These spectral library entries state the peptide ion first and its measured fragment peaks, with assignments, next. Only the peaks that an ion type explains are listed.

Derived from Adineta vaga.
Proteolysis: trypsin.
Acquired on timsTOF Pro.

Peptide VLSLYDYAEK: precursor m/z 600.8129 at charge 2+
• 235.109	2 [internal YA]
• 258.146	5 [y2-H2O]
• 279.097	3 [internal YD]
• 282.182	9 [b3-H2O]
• 300.192	9 [b3]
• 347.193	15 [y3]
• 350.134	3 [internal DYA]
• 364.151	2 [internal YAE]
• 364.190	2 [internal SLY]
• 392.184	6 [internal LYD]
• 442.161	7 [internal YDY]
• 479.176	3 [internal DYAE]
• 479.215	16 [internal SLYD]
• 510.256	24 [y4]
• 513.198	4 [internal YDYA]
• 555.245	4 [internal LYDY]
• 592.301	5 [parent-NH3++]
• 625.284	33 [y5]
• 788.346	63 [y6]
• 901.429	22 [y7]
• 970.447	5 [y8-H2O]
• 988.461	100 [y8]
• 1083.542	2 [y9-H2O]
• 1084.538	2 [y9-H2O isotope]
• 1101.548	15 [y9]
Assignment confidence: almost certain, 99%

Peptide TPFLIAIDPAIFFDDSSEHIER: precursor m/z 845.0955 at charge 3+
• 261.159	13 [internal FL]
• 282.180	23 [internal PAI]
• 304.162	15 [y2]
• 328.168	19 [b3-H2O]
• 346.178	60 [b3]
• 358.213	16 [internal PFL]
• 374.242	19 [internal FLI]
• 397.209	23 [internal AIDP]
• 410.173	21 [internal FFD]
• 417.245	24 [y3]
• 431.267	26 [a4]
• 441.254	15 [b4-H2O]
• 459.263	100 [b4]
• 542.334	20 [internal PFLIA]
• 544.347	27 [a5]
• 554.309	32 [y4]
• 554.342	19 [b5-H2O]
• 572.344	73 [b5]
• 615.391	12 [a6]
• 617.772	31 [y10++]
• 625.371	17 [b6-H2O]
• 643.383	64 [b6]
• 683.345	15 [y5]
• 691.308	44 [y11++]
• 691.349	13 [internal PAIFFD]
• 756.469	46 [b7]
• 770.379	20 [y6]
• 831.896	86 [y14++]
• 857.413	36 [y7]
• 871.498	100 [b8]
• 889.403	47 [y15++]
• 945.949	60 [y16++]
• 972.445	13 [y8]
• 981.469	65 [y17++]
• 1038.003	39 [y18++]
• 1038.511	59 [y18++ isotope]
• 1039.582	77 [b10]
• 1087.466	55 [y9]
• 1152.662	18 [b11]
• 1234.527	42 [y10]
• 1381.605	28 [y11]
• 1382.607	30 [y11 isotope]
Assignment confidence: almost certain, 98%

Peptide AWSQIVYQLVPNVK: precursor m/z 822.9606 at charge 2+
• 258.124	8 [b2]
• 311.170	6 [internal VPN]
• 329.181	10 [internal SQI]
• 428.251	14 [internal SQIV]
• 455.207	18 [b4-H2O]
• 457.278	100 [y4]
• 473.217	21 [b4]
• 556.349	23 [y5]
• 558.307	9 [a5]
• 586.301	28 [b5]
• 669.431	18 [y6]
• 685.370	17 [b6]
• 780.455	8 [y7-NH3]
• 797.489	21 [y7]
• 814.459	13 [parent-NH3++]
• 848.428	6 [b7]
• 960.551	39 [y8]
• 976.489	5 [b8]
• 1059.622	39 [y9]
• 1089.571	8 [b9]
• 1172.702	13 [y10]
• 1387.795	8 [y12]
Assignment confidence: almost certain, 99%

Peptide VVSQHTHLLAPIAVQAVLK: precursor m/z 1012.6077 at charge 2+
• 543.805	29 [b10++]
• 652.344	72 [b6]
• 657.433	33 [y6]
• 733.928	79 [b14++]
• 789.412	34 [b7]
• 824.964	40 [b16-NH3++]
• 883.009	89 [b17++]
• 902.488	88 [b8]
• 938.611	28 [y9]
• 939.554	31 [b18++]
• 939.609	33 [y9 isotope]
• 1004.108	51 [parent-NH3++]
• 1009.643	54 [y10]
• 1015.580	100 [b9]
• 1086.613	79 [b10]
Assignment confidence: almost certain, 99%